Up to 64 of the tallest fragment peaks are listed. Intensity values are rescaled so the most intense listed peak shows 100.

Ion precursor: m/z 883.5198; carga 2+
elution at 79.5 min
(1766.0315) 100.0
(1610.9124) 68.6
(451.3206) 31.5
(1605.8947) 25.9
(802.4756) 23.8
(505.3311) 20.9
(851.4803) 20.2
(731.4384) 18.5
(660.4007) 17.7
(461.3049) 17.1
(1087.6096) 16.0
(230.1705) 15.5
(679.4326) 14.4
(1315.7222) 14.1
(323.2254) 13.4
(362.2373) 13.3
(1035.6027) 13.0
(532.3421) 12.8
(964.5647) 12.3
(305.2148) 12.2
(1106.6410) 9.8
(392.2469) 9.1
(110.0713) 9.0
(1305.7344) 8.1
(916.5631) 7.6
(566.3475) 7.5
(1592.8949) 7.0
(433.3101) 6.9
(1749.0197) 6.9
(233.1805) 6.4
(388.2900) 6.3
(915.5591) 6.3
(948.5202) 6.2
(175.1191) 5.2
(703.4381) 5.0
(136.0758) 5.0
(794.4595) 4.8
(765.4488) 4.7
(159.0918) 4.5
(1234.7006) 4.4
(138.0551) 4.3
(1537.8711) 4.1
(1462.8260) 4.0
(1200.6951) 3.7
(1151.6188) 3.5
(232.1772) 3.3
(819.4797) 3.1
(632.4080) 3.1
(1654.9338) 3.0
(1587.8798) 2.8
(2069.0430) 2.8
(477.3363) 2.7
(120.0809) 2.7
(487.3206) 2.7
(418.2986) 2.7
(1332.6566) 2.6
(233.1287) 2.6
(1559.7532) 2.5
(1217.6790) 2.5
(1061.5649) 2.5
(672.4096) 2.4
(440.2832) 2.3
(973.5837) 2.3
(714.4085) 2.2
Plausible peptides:
* [+304.2071]-GVAQAALGDLDK[+304.2071], 0.99
Bond coverage: 11 of 11
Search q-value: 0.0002
From protein: FK506-binding protein-like (Fkbpl, Q6MG81)
Position in protein: 291-302
Observed mass: 1765.025 Da
Residues whose order the peaks leave open: none
Ions assigned: 305.2148 whole tag | 362.2373 b1 | 433.3101 a2 | 451.3206 y1 | 461.3049 b2 | 532.3421 b3 | 566.3475 y2 | 632.4080 a4 | 660.4007 b4 | 679.4326 y3 | 714.4085 b5-NH3 | 731.4384 b5 | 794.4595 y4 | 802.4756 b6 | 851.4803 y5 | 915.5591 b7 | 964.5647 y6 | 1035.6027 y7 | 1087.6096 b9 | 1106.6410 y8 | 1200.6951 b10 | 1217.6790 y9-NH3 | 1234.7006 y9 | 1305.7344 y10 | 1315.7222 b11 | 1766.0315 prec

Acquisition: The sample was sourced from Rattus norvegicus. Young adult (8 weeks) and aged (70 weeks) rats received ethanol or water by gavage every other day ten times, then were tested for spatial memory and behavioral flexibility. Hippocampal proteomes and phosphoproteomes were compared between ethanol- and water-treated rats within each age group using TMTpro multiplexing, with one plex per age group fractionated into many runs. Sample conditions: material: hippocampus; time: young adult (8 weeks old at start); tmt mix: ethanol gavage and water gavage rats; fraction: 2. Proteins were cut into peptides with trypsin. Data were collected on Q Exactive HF.